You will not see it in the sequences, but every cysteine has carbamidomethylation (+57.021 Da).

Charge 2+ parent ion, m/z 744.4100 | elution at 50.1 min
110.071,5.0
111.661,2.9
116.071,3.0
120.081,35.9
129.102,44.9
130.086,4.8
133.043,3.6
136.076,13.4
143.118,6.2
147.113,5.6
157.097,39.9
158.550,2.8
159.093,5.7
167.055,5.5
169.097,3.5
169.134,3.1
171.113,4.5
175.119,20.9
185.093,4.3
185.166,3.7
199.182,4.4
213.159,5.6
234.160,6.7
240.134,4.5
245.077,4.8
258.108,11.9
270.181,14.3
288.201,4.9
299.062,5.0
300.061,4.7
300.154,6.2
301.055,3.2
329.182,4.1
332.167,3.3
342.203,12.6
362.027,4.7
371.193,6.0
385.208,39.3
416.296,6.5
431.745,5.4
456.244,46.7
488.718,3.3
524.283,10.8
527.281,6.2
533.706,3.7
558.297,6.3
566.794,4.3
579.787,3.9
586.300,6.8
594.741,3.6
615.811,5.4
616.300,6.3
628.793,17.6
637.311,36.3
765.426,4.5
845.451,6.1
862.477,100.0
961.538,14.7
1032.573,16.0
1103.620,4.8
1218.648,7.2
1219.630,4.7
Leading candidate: (carb)-LLDAAVPAYDKIR (90%)
Chemical formula: C67H110N18O20 | Calculated monoisotopic mass: 1486.8144 Da | Mass error: -6.0 ppm | Share of listed intensity explained: 62% | Stretches of unproven order: A8-D10
Matched peaks:
110.071,5.0 <unassigned>
111.661,2.9 <unassigned>
116.071,3.0 <unassigned>
120.081,35.9 <unassigned>
129.102,44.9 <a1>
130.086,4.8 <unassigned>
133.043,3.6 <unassigned>
136.076,13.4 <imm. Y>
143.118,6.2 <AV-CO internal>
147.113,5.6 <unassigned>
157.097,39.9 <b1>
158.550,2.8 <unassigned>
159.093,5.7 <unassigned>
167.055,5.5 <unassigned>
169.097,3.5 <PA internal>
169.134,3.1 <unassigned>
171.113,4.5 <AV internal>
175.119,20.9 <y1>
185.093,4.3 <unassigned>
185.166,3.7 <unassigned>
199.182,4.4 <unassigned>
213.159,5.6 <unassigned>
234.160,6.7 <unassigned>
240.134,4.5 <unassigned>
245.077,4.8 <unassigned>
258.108,11.9 <DAA internal>
270.181,14.3 <b2>
288.201,4.9 <y2>
299.062,5.0 <unassigned>
300.061,4.7 <unassigned>
300.154,6.2 <LDA internal>
301.055,3.2 <unassigned>
329.182,4.1 <unassigned>
332.167,3.3 <unassigned>
342.203,12.6 <unassigned>
362.027,4.7 <unassigned>
371.193,6.0 <LDAA internal>
385.208,39.3 <b3>
416.296,6.5 <y3>
431.745,5.4 <y7^2>
456.244,46.7 <b4>
488.718,3.3 <unassigned>
524.283,10.8 <unassigned>
527.281,6.2 <b5>
533.706,3.7 <unassigned>
558.297,6.3 <unassigned>
566.794,4.3 <unassigned>
579.787,3.9 <unassigned>
586.300,6.8 <unassigned>
594.741,3.6 <unassigned>
615.811,5.4 <unassigned>
616.300,6.3 <unassigned>
628.793,17.6 <unassigned>
637.311,36.3 <unassigned>
765.426,4.5 <y6>
845.451,6.1 <y7-NH3>
862.477,100.0 <y7>
961.538,14.7 <y8>
1032.573,16.0 <y9>
1103.620,4.8 <y10>
1218.648,7.2 <y11>
1219.630,4.7 <unassigned>

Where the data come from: The analysed material came from Homo sapiens. Recorded for this sample: material: lung tissue; clinical group: lung squamous cell carcinoma tumor; method: label-free LC-MS/MS, Q Exactive, basic reversed-phase fractionation; fraction: bRPLC fraction 01. Fragmentation technique: HCD.